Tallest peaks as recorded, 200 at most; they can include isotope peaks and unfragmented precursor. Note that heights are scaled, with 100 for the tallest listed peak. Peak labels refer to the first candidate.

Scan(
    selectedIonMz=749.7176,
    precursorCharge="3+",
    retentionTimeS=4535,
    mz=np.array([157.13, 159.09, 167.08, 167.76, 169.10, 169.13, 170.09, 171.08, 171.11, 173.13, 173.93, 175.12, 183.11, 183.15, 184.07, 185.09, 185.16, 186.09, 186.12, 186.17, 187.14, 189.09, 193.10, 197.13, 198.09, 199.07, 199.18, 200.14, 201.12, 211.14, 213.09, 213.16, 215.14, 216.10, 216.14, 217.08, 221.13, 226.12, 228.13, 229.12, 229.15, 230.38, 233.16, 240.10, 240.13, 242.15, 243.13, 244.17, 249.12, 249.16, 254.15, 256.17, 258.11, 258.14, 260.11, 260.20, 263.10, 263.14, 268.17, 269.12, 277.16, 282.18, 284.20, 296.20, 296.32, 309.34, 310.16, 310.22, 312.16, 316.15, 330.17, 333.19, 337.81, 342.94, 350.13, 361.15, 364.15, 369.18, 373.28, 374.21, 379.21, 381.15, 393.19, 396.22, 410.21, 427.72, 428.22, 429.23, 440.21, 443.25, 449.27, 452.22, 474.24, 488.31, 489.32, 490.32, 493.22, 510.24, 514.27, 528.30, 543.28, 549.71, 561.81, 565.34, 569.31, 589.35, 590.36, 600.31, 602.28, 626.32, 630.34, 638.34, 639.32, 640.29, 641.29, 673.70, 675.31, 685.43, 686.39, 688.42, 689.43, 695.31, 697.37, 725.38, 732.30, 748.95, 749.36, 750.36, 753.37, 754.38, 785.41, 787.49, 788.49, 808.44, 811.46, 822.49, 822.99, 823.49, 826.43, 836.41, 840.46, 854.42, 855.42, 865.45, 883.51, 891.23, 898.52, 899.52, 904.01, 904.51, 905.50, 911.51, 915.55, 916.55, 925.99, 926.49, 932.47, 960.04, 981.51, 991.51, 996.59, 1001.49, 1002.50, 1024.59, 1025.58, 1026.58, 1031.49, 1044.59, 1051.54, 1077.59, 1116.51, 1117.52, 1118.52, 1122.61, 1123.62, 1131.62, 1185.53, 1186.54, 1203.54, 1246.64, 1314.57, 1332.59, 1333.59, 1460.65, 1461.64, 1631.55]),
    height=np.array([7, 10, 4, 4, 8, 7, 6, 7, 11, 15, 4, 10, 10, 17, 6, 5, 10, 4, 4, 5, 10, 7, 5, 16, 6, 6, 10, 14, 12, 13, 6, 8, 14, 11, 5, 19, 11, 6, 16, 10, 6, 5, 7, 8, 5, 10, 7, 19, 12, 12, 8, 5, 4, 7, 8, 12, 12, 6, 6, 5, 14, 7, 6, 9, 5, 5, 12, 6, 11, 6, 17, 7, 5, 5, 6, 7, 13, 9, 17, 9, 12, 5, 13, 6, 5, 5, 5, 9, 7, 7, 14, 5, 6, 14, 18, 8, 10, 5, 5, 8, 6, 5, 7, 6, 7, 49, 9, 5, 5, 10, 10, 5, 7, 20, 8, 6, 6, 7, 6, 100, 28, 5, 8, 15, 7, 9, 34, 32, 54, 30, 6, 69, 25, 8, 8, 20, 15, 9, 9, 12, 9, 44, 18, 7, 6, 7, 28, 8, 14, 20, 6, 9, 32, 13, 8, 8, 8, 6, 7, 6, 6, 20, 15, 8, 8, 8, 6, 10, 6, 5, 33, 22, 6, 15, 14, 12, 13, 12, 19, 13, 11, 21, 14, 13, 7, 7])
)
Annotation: 260.20 (y_2 +LK), 373.28 (y_3 +L), 187.14 (y_3++), 488.31 (y_4 +D), 589.35 (y_5 +T), 688.42 (y_6 +V), 787.49 (y_7 +V), 915.55 (y_8 +Q), 1044.59 (y_9 +E), 1131.62 (y_10 +S), 1246.64 (y_11 +D), 186.12 (b_2 +KG), 333.19 (b_3 +F), 493.22 (b_4 +C(cam)), 640.29 (b_5 +F), 753.37 (b_6 +I), 854.42 (b_7 +T), 427.72 (b_7++), 1001.49 (b_8 +F), 1116.51 (b_9 +D), 1203.54 (b_10 +S), 602.28 (b_10++), 1332.59 (b_11 +E), 1460.65 (b_12 +Q), 898.52 (y_8-NH3), 449.27 (y_8-H2O++), 169.10 (b_2-NH3), 836.41 (b_7-H2O), 1314.57 (b_11-H2O), 725.38 (a_6), 826.43 (a_7), 173.13 (int. VT-CO), 183.11 (int. VT-H2O), 189.09 (int. SE-CO), 197.13 (int. IT-H2O), 199.07 (int. SE-H2O), 200.14 (int. QV-CO), 201.12 (int. VT), 215.14 (int. IT), 217.08 (int. SE), 221.13 (int. TF-CO), 228.13 (int. QV), 229.12 (int. DL), 240.10 (int. EQ-H2O), 249.12 (int. TF), 258.11 (int. EQ), 263.10 (int. FD), 312.16 (int. TDL-H2O), 316.15 (int. VTD), 330.17 (int. TDL), 350.13 (int. FDS), 364.15 (int. TFD), 429.23 (int. VTDL), 443.25 (int. TDLL), 216.14 (int. IT isotope), 428.22 (b_7++ isotope), 590.36 (y_5 isotope), 641.29 (b_5 isotope), 689.43 (y_6 isotope), 754.38 (b_6 isotope), 788.49 (y_7 isotope), 855.42 (b_7 isotope), 899.52 (y_8-NH3 isotope), 916.55 (y_8 isotope), 1002.50 (b_8 isotope), 1117.52 (b_9 isotope), 1118.52 (b_9 2nd isotope), 1333.59 (b_11 isotope)
Best candidate: KGFC(cam)FITFDSEQVVTDLLK
Probability: 0.99
Other contenders: none in contention
Formula: C103H159N23O31S
Share of listed intensity explained: 54%
Species: Drosophila melanogaster
Observed mass: 2246.131 Da
Residues whose order the peaks leave open: K1-G2, L18-K19

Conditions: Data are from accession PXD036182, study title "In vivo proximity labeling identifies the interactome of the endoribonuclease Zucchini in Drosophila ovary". Sample from Drosophila melanogaster. The sample: material: ovary; genotype: transgenic Zucchini-TurboID; treatment: bait: Zucchini-TurboID; extract: streptavidin-enriched biotinylated peptides. The protein sample was treated with trypsin for digestion. For these measurements the instrument was Orbitrap Eclipse and fragmentation was done by HCD.